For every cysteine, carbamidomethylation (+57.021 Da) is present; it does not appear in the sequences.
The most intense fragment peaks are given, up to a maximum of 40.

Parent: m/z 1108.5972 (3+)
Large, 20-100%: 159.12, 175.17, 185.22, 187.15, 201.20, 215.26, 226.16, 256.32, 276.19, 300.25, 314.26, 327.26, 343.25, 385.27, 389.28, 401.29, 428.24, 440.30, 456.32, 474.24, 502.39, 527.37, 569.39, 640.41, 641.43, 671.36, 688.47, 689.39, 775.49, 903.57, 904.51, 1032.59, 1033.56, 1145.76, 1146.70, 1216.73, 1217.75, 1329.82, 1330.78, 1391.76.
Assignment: AEIAAIALNPQTPDFNNTILALEQSGELLTR, very likely
Molecular formula: C146H239N39O49
Calculated monoisotopic mass: 3322.7409 Da
Source protein: Dipeptidyl carboxypeptidase (dcp, A0A9Q6ZSJ1)
Location: 41-71
Protein's organism: Escherichia coli
Precursor neutral mass: 3322.770 Da
Ion assignments: b5 (456.32); y12 (1329.82); y9 (1032.59); y11 (1216.73); y10 (1145.76); b7 (640.41); y8 (903.57); b6 (569.39); y6 (688.47); b4 (385.27); y12 isotope (1330.78); y7 (775.49); y11 isotope (1217.75); y4 (502.39); y9 isotope (1033.56); y1 (175.17); b3 (314.26); y2 (276.19); y3 (389.28); y6 isotope (689.39); b7 isotope (641.43); y6-17 (671.36); a5 (428.24); b2 (201.20); y8 isotope (904.51)

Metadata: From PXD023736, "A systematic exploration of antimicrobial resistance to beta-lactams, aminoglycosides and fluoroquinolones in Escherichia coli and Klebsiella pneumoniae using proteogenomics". Biological source: Escherichia coli. Conditions of this sample: material: cell pellet; medium: Mueller-Hinton II broth; time: overnight culture. enzyme=trypsin. Spectra were recorded on Orbitrap Fusion Lumos using HCD fragmentation. Low-resolution MS/MS; allow 0.5 m/z on fragment masses.